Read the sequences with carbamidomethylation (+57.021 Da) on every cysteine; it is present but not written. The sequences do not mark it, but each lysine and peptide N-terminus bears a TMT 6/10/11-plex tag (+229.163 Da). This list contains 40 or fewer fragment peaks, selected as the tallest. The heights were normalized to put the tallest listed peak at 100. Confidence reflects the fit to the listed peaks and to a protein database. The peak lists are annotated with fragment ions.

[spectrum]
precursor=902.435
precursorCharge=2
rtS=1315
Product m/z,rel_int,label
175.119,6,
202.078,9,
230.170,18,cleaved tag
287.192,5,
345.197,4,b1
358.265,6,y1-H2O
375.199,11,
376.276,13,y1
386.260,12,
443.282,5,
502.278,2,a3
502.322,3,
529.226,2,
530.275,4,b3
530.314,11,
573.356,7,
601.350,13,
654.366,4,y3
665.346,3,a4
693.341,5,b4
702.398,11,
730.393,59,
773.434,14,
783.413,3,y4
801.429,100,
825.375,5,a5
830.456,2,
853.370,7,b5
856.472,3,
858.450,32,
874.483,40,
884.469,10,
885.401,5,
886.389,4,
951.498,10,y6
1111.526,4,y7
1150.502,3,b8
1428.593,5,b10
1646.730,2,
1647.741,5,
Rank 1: DGQYCPAEYDK, 90%
Modifications: only the fixed ones | Calculated monoisotopic mass: 1802.8551 Da | Bond coverage: 7 of 10 | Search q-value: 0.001 | Precursor neutral mass: 1802.855 Da | Order taken from the database: G2-Q3, P6-A7, Y9-D10

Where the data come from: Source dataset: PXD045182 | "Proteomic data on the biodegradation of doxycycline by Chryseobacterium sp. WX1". Sample species: Chryseobacterium sp. P567. Sample details: strain: WX1; material: cells; time: 24 h; medium: doxycycline degradation medium. The proteins underwent trypsin digestion. Fragment spectra were generated by HCD and measured on Orbitrap Exploris 480.